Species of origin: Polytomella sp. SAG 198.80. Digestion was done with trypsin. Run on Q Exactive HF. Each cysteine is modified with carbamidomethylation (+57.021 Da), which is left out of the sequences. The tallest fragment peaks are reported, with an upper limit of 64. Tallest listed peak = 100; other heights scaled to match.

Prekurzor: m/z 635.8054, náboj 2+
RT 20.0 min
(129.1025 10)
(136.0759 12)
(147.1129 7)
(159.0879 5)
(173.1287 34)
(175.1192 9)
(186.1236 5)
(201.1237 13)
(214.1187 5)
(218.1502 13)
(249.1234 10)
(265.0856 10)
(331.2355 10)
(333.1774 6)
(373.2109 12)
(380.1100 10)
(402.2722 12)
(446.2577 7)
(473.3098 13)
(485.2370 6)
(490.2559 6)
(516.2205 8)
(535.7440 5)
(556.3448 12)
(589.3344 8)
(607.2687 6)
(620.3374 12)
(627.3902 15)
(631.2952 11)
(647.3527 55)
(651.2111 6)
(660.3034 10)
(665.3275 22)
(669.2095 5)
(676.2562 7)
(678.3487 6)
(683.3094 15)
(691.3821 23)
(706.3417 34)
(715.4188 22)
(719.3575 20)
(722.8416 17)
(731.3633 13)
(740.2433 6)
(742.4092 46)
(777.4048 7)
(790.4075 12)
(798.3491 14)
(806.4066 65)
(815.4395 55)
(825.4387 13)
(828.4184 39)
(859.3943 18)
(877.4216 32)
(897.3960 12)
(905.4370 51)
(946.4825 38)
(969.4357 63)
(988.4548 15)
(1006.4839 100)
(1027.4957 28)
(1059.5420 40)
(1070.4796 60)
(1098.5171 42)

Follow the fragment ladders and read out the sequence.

Charge 2+ and m/z 635.8054 put the neutral mass of the precursor at 1269.596 Da.

y series from the C-terminal end, starting value H2O + H+ (19.018):
y1 147.1129: +128.0951 = K
y2 218.1502: +71.0373 = A
y3 331.2355: +113.0853 = L/I
y4 402.2722: +71.0367 = A
y5 473.3098: +71.0376 = A
y6 620.3374: +147.0276 = M(+15.99)
y7 691.3821: +71.0447 = A
y8 806.4066: +115.0245 = D
y9 969.4357: +163.0291 = M(+31.99)
y10 1070.4796: +101.0439 = T
How far from the last y ion to MH+? 200.12 = a gap (could be L/I + S, or T + V, in either order)

So far the sequence reads (200.12 Da)TM[Dioxidation]DAM[Oxidation]AALAK, with masses in place of the unread parts. I and L are not distinguished.

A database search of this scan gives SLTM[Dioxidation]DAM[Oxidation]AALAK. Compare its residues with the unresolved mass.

200.12: SL, 200.116 by calculation
Total: 1269.594 Da calculated, 1269.596 Da from the precursor.

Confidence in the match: high, 90%
Fragment assignments: 1006.4839 -> y(10)-CH4SO, 806.4066 -> y(8), 969.4357 -> y(9), 1070.4796 -> y(10), 905.4370 -> y(9)-CH4SO, 742.4092 -> y(8)-CH4SO, 173.1287 -> a(2), 691.3821 -> y(7), 473.3098 -> y(5), 218.1502 -> y(2), 201.1237 -> b(2), 620.3374 -> y(6), 556.3448 -> y(6)-CH4SO, 402.2722 -> y(4), 129.1025 -> y(1)-H2O, 380.1100 -> internal-TM[Dioxidation]D, 331.2355 -> y(3), 147.1129 -> y(1), 535.7440 -> y(10) 2+